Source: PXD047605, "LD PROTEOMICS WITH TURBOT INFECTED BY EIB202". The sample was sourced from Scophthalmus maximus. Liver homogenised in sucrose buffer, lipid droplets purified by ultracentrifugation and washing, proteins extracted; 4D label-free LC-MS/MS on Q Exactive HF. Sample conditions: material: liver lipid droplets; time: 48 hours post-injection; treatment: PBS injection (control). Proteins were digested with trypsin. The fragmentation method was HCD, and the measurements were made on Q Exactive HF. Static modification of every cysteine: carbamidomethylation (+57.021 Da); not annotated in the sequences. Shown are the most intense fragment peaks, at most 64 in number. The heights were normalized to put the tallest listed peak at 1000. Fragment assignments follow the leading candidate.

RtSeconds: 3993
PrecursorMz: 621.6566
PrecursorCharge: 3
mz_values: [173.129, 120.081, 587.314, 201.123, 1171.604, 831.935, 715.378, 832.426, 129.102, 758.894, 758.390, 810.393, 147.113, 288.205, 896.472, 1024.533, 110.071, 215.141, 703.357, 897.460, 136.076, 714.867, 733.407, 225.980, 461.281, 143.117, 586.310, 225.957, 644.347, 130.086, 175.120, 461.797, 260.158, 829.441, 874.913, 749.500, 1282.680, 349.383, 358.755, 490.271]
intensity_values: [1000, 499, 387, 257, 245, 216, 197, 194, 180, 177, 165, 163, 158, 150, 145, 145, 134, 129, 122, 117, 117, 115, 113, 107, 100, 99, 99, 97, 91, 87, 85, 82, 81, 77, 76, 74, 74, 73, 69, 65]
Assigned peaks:
120.081 → imm. F
129.102 → y1-18
130.086 → y1-17
136.076 → imm. Y
147.113 → y1
173.129 → a2
201.123 → b2
586.310 → y9^2
714.867 → y12^2
733.407 → y6
758.390 → y13^2
758.894 → y13^2 iso1
831.935 → y14^2
896.472 → y7
1024.533 → y8
1171.604 → y9
Putative peptide: SIFSGSLFQYLEESKK - 99%
Elemental formula: C86H131N19O27
Precursor error: +1.0 ppm
Explained intensity: 57%
Precursor neutral mass: 1861.948 Da
Order taken from the database: S1-I2, G5-L7, L11-K15